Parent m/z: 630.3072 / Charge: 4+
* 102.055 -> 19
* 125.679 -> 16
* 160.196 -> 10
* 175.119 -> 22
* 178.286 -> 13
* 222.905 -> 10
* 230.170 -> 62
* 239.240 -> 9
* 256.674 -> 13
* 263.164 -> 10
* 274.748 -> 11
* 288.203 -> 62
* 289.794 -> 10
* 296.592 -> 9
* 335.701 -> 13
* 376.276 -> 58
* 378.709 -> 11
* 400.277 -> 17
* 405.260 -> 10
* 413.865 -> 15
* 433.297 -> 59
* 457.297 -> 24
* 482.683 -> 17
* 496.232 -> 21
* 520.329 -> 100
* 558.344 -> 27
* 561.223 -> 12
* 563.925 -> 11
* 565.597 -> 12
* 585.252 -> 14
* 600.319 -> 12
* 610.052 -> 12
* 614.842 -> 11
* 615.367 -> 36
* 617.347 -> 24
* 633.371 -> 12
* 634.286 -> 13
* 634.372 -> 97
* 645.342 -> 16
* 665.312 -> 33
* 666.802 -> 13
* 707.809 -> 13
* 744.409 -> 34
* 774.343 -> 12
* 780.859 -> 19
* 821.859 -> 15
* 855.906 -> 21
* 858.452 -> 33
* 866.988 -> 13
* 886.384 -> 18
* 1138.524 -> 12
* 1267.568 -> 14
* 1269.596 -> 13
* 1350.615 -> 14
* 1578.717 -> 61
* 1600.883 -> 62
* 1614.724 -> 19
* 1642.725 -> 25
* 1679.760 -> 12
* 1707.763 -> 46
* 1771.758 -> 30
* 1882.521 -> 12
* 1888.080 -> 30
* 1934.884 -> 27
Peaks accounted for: y1 at 376.276; y2 at 433.297; y3 at 520.329; y4 at 634.372; y11++ at 774.343; b2 at 400.277; b3 at 457.297; b4 at 558.344; b5 at 615.367; b6 at 744.409; b8 at 858.452; b10 at 1138.524; b11 at 1267.568; b14 at 1642.725; b15 at 1771.758; y4-NH3 at 617.347; b14-CH4SO at 1578.717; b15-CH4SO at 1707.763; b17-CH4SO at 1934.884; a14 at 1614.724; Imm-E at 102.055; intact tag at 230.170
Top hit: [TMT6plex]-VAGTGEGGLEEM[Oxidation]VEELNSGK[TMT6plex] plus a calcium ion in place of two protons (+37.947 Da), site not determined [highly likely]
Precursor neutral mass: 2517.200 Da

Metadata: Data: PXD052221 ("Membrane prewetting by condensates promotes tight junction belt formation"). Sampled organism(s): Canis lupus familiaris. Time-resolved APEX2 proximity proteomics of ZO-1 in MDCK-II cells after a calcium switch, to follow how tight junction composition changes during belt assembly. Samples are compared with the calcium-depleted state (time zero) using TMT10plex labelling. The sample: strain: MDCK-II. The protease used was trypsin. Note that the instrument was Orbitrap Fusion Lumos.